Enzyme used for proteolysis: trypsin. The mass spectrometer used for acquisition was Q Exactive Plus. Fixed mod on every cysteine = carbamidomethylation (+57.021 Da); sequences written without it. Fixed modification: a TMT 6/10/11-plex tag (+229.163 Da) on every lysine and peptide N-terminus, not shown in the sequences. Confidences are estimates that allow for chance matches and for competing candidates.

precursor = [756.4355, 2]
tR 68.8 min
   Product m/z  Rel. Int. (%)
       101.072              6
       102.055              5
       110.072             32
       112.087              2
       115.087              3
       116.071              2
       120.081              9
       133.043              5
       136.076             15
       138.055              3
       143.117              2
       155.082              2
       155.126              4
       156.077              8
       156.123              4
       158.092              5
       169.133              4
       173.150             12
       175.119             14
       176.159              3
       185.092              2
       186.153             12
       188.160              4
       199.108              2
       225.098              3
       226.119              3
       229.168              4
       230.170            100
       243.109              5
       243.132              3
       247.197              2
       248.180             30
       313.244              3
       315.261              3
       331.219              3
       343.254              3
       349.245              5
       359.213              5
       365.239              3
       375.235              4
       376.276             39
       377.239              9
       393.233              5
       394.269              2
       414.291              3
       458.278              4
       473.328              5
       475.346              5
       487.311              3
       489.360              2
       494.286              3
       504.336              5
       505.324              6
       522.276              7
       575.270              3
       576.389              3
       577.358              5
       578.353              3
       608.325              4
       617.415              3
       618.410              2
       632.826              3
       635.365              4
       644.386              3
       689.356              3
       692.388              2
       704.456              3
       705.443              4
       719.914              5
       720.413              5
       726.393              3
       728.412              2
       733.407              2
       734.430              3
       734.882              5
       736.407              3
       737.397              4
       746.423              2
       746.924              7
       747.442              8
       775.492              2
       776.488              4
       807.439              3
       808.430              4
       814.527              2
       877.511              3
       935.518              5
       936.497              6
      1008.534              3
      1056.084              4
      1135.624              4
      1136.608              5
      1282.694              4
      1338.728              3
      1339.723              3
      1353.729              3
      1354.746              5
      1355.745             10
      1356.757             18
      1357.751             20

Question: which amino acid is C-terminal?
Lysine (K)

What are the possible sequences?
YELTAETVK
Chance of being right: 0.90
Not ruled out: -

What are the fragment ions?
102.055 = imm. E | 136.076 = imm. Y | 230.170 = tag ion | 365.239 = a1 | 376.276 = y1 | 393.233 = b1 | 475.346 = y2 | 494.286 = a2 | 522.276 = b2 | 576.389 = y3 | 635.365 = b3 | 705.443 = y4 | 736.407 = b4 | 747.442 = prec-H2O++ | 807.439 = b5 | 877.511 = y6 | 936.497 = b6 | 1136.608 = b8